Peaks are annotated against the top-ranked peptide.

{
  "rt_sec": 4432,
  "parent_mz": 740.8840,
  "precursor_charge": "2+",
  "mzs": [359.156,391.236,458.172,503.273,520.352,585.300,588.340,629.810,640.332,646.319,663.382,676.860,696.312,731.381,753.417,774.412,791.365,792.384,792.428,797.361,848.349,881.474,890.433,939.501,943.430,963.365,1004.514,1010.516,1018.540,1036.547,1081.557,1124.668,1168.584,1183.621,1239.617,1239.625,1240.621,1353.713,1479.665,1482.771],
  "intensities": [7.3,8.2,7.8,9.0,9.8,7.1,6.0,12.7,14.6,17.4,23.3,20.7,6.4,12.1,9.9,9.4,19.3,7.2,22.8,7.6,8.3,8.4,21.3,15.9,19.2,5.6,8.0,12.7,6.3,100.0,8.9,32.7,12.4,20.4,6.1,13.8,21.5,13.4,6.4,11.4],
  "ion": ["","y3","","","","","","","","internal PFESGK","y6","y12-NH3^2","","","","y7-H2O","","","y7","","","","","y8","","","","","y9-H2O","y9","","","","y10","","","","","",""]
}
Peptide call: (pyro)-QSVFPFESGKPFK (high)
Monoisotopic mass: 1479.7398 Da; Error: +9.2 ppm; Matched intensity: 41%; Bond coverage: 6 of 12; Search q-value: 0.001; Species: Homo sapiens; Measured neutral mass: 1479.753 Da; Order taken from the database: Q1-V3, S8-K10, P11-K13

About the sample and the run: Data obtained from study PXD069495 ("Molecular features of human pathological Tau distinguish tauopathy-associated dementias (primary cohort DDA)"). Organism of origin: Homo sapiens. Sample details: material: cerebral cortex; clinical group: Alzheimer disease; extract: sarkosyl-insoluble fraction. Proteins were cut into peptides with trypsin. The instrument was timsTOF Pro.